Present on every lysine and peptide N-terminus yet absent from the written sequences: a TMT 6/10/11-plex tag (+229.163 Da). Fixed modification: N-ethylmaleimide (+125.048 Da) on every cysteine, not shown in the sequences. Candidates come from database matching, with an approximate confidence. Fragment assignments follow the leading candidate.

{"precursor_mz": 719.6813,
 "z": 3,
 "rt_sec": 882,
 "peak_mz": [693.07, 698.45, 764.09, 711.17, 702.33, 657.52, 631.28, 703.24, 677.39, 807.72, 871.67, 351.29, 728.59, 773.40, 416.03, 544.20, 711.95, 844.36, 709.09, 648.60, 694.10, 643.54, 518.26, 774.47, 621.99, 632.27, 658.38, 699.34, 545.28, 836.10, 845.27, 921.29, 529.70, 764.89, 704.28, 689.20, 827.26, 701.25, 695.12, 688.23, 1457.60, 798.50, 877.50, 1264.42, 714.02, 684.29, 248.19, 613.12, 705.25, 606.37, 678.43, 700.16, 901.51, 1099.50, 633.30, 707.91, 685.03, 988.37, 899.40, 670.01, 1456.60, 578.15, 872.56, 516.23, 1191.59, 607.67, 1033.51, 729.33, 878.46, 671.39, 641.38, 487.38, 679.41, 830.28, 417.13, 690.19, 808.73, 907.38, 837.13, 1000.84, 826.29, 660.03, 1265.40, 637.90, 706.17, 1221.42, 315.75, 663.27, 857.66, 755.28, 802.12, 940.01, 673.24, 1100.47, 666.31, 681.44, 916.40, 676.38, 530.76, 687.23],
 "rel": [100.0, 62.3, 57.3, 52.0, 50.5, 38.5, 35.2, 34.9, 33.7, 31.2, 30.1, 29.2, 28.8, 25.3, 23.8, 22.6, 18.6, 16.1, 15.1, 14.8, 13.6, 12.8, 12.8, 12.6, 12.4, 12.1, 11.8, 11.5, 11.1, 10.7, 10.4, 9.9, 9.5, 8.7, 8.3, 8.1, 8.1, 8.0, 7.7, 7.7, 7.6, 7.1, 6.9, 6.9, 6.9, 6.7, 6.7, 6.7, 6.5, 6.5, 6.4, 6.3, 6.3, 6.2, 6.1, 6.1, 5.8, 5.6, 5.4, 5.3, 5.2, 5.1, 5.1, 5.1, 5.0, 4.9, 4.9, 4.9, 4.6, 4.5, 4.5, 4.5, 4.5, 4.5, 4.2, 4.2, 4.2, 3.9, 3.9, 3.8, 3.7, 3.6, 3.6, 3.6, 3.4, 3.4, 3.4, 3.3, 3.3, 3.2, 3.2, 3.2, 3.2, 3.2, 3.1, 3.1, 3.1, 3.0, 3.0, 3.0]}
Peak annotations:
544.20 → y(6)
631.28 → y(7) +S
702.33 → y(8) +A
773.40 → y(9) +A
844.36 → y(10) +A
1099.50 → y(13) +PSA
1456.60 → y(15) +EC
701.25 → b(4)
351.29 → b(4)(2+)
830.28 → b(5) +E
529.70 → b(6)(2+) +C
621.99 → b(8)(2+) +PS
657.52 → b(9)(2+) +A
693.07 → b(10)(2+) +A
764.09 → b(12)(2+) +AA
807.72 → b(13)(2+) +S
836.10 → b(14)(2+) +G
871.67 → b(15)(2+) +A
416.03 → b(5)(2+) or y(4)
648.60 → b(9)-H2O(2+) or b(9)-NH3(2+)
728.59 → b(11)(2+) or y(15)(2+)
632.27 → y(7)+i
774.47 → y(9)+i
845.27 → y(10)+i
1100.47 → y(13)+i
Potential peptides:
- RAEDECPSAAAASGAPGSR, 99%
PTMs: only the fixed ones
Error: +4.7 ppm
Explained intensity: 49%
Cleavages seen: 11 of 18
Protein's organism: Mus musculus
Order not fixed by the main ion series: R1-D4, P7-S8, P16-R19

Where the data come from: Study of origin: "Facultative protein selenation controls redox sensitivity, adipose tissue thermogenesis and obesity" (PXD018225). Derived from Mus musculus. The protein sample was treated with trypsin for digestion. The measurements used LTQ Orbitrap Velos as the mass spectrometer and CID for fragmentation. MS2 resolution: low (0.5 m/z tolerance).